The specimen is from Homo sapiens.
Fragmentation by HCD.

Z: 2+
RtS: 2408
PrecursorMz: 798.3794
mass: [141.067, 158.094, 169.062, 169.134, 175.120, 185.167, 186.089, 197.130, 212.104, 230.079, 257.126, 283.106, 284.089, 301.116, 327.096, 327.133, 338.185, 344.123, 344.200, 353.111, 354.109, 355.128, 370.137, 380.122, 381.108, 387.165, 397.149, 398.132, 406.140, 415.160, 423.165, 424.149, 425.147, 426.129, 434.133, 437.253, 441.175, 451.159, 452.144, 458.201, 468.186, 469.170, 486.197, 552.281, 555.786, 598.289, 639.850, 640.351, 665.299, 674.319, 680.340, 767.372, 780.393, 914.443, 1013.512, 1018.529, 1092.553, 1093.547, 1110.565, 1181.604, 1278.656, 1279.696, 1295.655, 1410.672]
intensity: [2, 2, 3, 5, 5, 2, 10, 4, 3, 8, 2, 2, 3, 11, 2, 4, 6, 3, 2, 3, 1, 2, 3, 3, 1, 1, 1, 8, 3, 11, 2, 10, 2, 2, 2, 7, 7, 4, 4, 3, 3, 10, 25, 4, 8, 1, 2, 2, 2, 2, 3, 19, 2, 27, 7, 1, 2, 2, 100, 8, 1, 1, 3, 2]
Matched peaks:
a2 158.094
b2-NH3 169.062
int. PV-CO 169.134
y1 175.120
b2 186.089
int. PV 197.130
int. ND 230.079
b3-H2O 283.106
b3-NH3 284.089
b3 301.116
y2 338.185
int. NDN 344.123
int. PVF 344.200
a4 387.165
b4-H2O 397.149
b4-NH3 398.132
b4 415.160
y3 437.253
a5 458.201
b5-H2O 468.186
b5-NH3 469.170
b5 486.197
y4 552.281
y9++ 555.786
b7-NH3 665.299
int. PVFSQD 674.319
y5 680.340
y6 767.372
y7 914.443
y8 1013.512
y9-H2O 1092.553
y9-NH3 1093.547
y9 1110.565
y10 1181.604
y11 1295.655
y12 1410.672
Putative peptide: ANDNAPVFSQDVYR, 99%
PTMs: none | Mass error: +4.2 ppm | Explained intensity: 80% | From protein: Protocadherin gamma-B4 (PCDHGB4, Q9UN71) | Protein's organism: Homo sapiens